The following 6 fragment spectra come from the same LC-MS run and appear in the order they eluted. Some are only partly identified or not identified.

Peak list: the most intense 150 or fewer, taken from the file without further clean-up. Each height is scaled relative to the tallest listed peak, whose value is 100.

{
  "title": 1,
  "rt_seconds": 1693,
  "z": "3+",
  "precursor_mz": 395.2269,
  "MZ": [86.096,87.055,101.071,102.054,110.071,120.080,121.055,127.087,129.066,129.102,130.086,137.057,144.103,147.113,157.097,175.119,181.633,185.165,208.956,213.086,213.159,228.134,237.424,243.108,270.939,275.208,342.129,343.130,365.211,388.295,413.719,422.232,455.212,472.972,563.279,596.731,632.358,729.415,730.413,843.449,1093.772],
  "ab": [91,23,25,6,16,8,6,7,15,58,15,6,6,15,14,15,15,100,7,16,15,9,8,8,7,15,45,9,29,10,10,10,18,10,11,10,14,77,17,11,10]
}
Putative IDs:
#1 LVGANPDEIKK (99%)
Molecular formula: C52H90N14O17
Fragment ions: 147.113 y1, 275.208 y2, 388.295 y3, 632.358 y5, 729.415 y6, 365.211 y6++, 843.449 y7, 422.232 y7++, 213.159 b2, 129.102 y1-H2O, 130.086 y1-NH3, 413.719 y7-NH3++, 185.165 a2, 101.071 internal GA-CO, 129.066 internal GA, 157.097 internal VG, 213.086 internal PD, 228.134 internal VGA, 243.108 internal GAN, 342.129 internal PDE, 455.212 internal PDEI, 86.096 Imm-L/I, 87.055 Imm-N, 102.054 Imm-E, 343.130 internal PDE iso1, 730.413 y6 iso1

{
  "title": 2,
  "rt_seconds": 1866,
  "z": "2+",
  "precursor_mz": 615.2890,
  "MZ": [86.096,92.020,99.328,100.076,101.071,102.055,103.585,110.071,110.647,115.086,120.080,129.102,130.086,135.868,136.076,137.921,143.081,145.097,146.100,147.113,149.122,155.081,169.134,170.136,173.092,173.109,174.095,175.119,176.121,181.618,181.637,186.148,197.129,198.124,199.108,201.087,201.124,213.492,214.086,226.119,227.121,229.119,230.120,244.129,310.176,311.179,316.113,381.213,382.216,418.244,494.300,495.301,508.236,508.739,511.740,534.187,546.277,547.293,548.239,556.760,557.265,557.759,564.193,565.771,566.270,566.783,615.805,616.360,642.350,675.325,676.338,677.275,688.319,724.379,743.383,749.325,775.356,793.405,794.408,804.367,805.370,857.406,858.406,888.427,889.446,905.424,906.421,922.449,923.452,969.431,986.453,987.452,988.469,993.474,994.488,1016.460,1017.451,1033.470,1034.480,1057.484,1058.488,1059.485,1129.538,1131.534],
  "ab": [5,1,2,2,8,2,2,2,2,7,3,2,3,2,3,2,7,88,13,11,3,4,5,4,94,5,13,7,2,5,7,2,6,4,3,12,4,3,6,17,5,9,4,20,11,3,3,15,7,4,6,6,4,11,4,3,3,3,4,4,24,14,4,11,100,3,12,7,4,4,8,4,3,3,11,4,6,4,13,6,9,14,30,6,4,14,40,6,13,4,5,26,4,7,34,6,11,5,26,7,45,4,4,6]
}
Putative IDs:
#1 TAAEDTM(+15.99)LAYK (50%)
#2 TAAEDTM(+15.99)IAYK (50%)
Fragment ions under the best match: 147.113 y1, 310.176 y2, 381.213 y3, 494.300 y4, 857.406 y7, 986.453 y8, 1057.484 y9, 173.092 b2, 244.129 b3, 129.102 y1-H2O, 130.086 y1-NH3, 793.405 y7-CH4SO, 922.449 y8-CH4SO, 969.431 y8-NH3, 155.081 b2-H2O, 226.119 b3-H2O, 145.097 a2, 316.113 internal AED, 86.096 Imm-L/I, 102.055 Imm-E, 136.076 Imm-Y, 146.100 a2 iso1, 174.095 b2 iso1, 227.121 b3-H2O iso1, 311.179 y2 iso1, 382.216 y3 iso1

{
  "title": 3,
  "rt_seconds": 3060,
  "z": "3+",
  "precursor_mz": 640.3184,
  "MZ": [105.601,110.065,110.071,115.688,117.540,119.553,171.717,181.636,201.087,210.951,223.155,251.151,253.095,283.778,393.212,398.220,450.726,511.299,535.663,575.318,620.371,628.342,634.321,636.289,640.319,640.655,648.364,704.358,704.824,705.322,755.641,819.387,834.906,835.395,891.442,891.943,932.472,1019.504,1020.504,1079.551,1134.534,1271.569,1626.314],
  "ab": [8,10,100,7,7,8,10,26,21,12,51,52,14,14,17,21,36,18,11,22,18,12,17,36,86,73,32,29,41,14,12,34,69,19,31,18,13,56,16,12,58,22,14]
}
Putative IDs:
#1 HLFLHHDSLDEGELTR (99%)
Molecular formula: C84H127N25O27
Fragment ions: 575.318 y5, 704.358 y6, 819.387 y7, 932.472 y8, 1019.504 y9, 1134.534 y10, 1271.569 y11, 636.289 y11++, 704.824 y12++, 834.906 y14++, 891.442 y15++, 251.151 b2, 398.220 b3, 511.299 b4, 648.364 b5, 393.212 b6++, 450.726 b7++, 223.155 a2, 620.371 a5, 634.321 precursor-H2O+++, 640.319 precursor+++, 253.095 internal HD, 110.071 Imm-H, 640.655 precursor+++ iso1, 705.322 y12++ iso1, 891.943 y15++ iso1, 1020.504 y9 iso1

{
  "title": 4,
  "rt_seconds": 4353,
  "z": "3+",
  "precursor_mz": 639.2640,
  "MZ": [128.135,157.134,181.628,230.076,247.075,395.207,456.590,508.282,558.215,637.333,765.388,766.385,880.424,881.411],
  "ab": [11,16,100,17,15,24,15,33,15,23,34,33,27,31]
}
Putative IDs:
#1 EDASAAMDNMDGAELYGR (90%)
Molecular formula: C76H118N22O32S2
Fragment ions: 395.207 y3, 508.282 y4, 637.333 y5, 765.388 y7, 880.424 y8, 766.385 y7 iso1

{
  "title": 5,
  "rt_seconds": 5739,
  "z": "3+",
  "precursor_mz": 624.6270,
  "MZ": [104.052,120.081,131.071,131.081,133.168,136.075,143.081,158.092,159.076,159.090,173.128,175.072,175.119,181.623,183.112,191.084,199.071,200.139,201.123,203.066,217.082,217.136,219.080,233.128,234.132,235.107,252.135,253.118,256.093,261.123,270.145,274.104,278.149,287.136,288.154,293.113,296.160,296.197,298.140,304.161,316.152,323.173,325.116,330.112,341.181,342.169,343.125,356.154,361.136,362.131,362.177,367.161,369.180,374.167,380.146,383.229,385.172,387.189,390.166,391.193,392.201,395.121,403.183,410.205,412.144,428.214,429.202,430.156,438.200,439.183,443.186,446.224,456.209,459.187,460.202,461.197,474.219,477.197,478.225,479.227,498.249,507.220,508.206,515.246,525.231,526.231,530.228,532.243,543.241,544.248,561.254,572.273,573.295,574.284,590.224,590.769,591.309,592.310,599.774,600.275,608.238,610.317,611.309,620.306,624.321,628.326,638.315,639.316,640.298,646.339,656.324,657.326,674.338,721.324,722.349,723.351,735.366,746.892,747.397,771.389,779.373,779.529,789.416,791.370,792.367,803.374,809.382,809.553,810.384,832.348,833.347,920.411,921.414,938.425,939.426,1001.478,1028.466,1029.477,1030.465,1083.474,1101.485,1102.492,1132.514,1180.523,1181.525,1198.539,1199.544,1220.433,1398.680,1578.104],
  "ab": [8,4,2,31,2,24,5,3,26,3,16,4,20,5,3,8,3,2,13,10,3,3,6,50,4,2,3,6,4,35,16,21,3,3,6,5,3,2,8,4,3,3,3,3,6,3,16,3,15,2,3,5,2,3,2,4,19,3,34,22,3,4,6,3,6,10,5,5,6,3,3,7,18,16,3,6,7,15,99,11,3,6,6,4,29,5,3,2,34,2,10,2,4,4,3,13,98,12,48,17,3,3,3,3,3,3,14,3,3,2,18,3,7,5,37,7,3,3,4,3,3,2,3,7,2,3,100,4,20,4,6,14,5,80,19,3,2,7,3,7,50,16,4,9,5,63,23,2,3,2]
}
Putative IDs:
#1 SADSLSIPYESMLSSER (99%)
Molecular formula: C78H126N20O31S
Fragment ions: 175.119 y1, 304.161 y2, 391.193 y3, 478.225 y4, 591.309 y5, 296.160 y5++, 722.349 y6, 809.382 y7, 938.425 y8, 1101.485 y9, 1198.539 y10, 599.774 y10++, 159.076 b2, 274.104 b3, 361.136 b4, 474.219 b5, 561.254 b6, 674.338 b7, 771.389 b8, 158.092 y1-NH3, 287.136 y2-NH3, 374.167 y3-NH3, 461.197 y4-NH3, 573.295 y5-H2O, 574.284 y5-NH3, 791.370 y7-H2O, 920.411 y8-H2O, 1083.474 y9-H2O, 1180.523 y10-H2O, 590.769 y10-H2O++, 256.093 b3-H2O, 343.125 b4-H2O, 456.209 b5-H2O, 543.241 b6-H2O, 1132.514 b11-H2O, 131.081 a2, 446.224 a5, 646.339 a7, 173.128 internal SL-CO, 175.072 internal SS, 183.112 internal SL-H2O, 191.084 internal SM-CO, 199.071 internal ES-H2O, 201.123 internal SL, 203.066 internal DS, 217.082 internal ES, 219.080 internal SM, 233.128 internal PY-CO, 261.123 internal PY, 270.145 internal SLS-H2O, 288.154 internal SLS, 293.113 internal YE, 298.140 internal DSL-H2O, 316.152 internal DSL, 380.146 internal YES, 387.189 internal ADSL, 390.166 internal PYE, 403.183 internal DSLS, 477.197 internal PYES, 608.238 internal PYESM, 721.324 internal PYESML, 104.052 Imm-M, 136.075 Imm-Y, 234.132 internal PY-CO iso1, 479.227 y4 iso1, 544.248 b6-H2O iso1, 592.310 y5 iso1, 600.275 y10++ iso1, 723.351 y6 iso1, 792.367 y7-H2O iso1, 810.384 y7 iso1, 921.414 y8-H2O iso1, 939.426 y8 iso1, 1102.492 y9 iso1, 1181.525 y10-H2O iso1, 1199.544 y10 iso1

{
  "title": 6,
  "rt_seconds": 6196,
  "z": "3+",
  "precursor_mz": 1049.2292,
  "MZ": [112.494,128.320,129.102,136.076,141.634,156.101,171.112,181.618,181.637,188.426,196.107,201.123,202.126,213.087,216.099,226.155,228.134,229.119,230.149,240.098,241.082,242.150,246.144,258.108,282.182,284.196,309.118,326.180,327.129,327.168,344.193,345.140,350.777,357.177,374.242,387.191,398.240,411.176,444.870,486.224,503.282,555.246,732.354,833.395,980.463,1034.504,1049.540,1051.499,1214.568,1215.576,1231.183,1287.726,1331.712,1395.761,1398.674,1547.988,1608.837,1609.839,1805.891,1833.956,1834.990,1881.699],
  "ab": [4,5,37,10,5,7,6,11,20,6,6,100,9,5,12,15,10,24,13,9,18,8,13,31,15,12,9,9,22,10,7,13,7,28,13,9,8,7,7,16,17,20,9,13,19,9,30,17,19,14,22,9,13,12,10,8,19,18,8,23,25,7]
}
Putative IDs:
#1 DIQESIGIINTKPKPLAIYAFTNDENLK (90%)
Molecular formula: C142H229N35O45
Fragment ions: 374.242 y3, 503.282 y4, 732.354 y6, 833.395 y7, 980.463 y8, 1051.499 y9, 1214.568 y10, 1398.674 y12, 1608.837 y14, 1833.956 y16, 229.119 b2, 357.177 b3, 486.224 b4, 129.102 y1-H2O, 555.246 b5-H2O, 201.123 a2, 171.112 internal IG, 216.099 internal NT, 226.155 internal KP, 228.134 internal IN, 230.149 internal TK, 240.098 internal QE-H2O, 242.150 internal IQ, 258.108 internal QE, 282.182 internal PLA, 284.196 internal IGI, 326.180 internal NTK-H2O, 327.129 internal QES-H2O, 344.193 internal NTK, 345.140 internal QES, 398.240 internal GIIN, 136.076 Imm-Y, 202.126 a2 iso1, 1215.576 y10 iso1, 1609.839 y14 iso1

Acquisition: Organism of origin: Arabidopsis thaliana. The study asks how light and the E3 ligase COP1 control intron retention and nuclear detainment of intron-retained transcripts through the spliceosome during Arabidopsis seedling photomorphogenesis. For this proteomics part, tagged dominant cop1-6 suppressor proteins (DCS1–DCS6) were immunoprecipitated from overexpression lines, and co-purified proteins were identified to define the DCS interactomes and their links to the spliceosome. Recorded for this sample: genotype: DCS3 overexpression (HA tag); treatment: immunoprecipitation bait DCS3 (HA tag). The protease used was trypsin. Measured on Orbitrap Fusion (HCD).